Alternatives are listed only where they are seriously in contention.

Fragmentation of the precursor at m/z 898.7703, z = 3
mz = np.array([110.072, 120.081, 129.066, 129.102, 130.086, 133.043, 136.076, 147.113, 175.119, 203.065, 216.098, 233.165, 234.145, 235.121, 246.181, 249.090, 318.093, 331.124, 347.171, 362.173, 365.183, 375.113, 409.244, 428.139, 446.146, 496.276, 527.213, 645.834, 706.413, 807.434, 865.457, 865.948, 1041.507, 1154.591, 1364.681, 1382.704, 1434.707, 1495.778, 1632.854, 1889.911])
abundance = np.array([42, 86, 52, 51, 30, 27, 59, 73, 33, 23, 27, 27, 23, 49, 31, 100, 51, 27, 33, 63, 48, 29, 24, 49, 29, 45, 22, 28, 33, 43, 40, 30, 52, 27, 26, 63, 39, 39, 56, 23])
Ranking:
1) AGSDDVFIC(+57.02)PHIDLLSEDTLSYVK (prob. 99%)
Modified residues: carbamidomethylation on C9; Formula: C119H184N28O41S; Monoisotopic mass: 2693.2894 Da; Precursor error: -0.1 ppm; Bond coverage: 15 of 23; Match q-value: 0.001
What each peak is: 120.081 [imm F], 147.113 [y1], 362.173 [int(DVF)], 1382.704 [y12], 136.076 [imm Y], 1632.854 [y14], 129.066 [b2], 1041.507 [y9], 129.102 [y1-H2O], 318.093 [int(SDD)], 235.121 [int(PH)], 428.139 [b5-H2O], 496.276 [y4], 807.434 [y7-H2O], 110.072 [imm H], 865.457 [y15^2], 1495.778 [y13], 246.181 [y2], 130.086 [y1-NH3], 446.146 [b5], 375.113 [int(GSDD)], 133.043 [imm C(cam)], 216.098 [b3], 1154.591 [y10], 331.124 [b4], 1364.681 [y12-H2O], 409.244 [y3], 1889.911 [y16], 203.065 [int(SD)], 527.213 [b6-H2O]

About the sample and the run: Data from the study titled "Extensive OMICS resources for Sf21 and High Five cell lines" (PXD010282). The study's record names Spodoptera frugiperda and Trichoplusia ni. Protease for the digest: trypsin. Peaks come from MaxQuant's processed lists, in which most multiply charged fragments are given as 1+.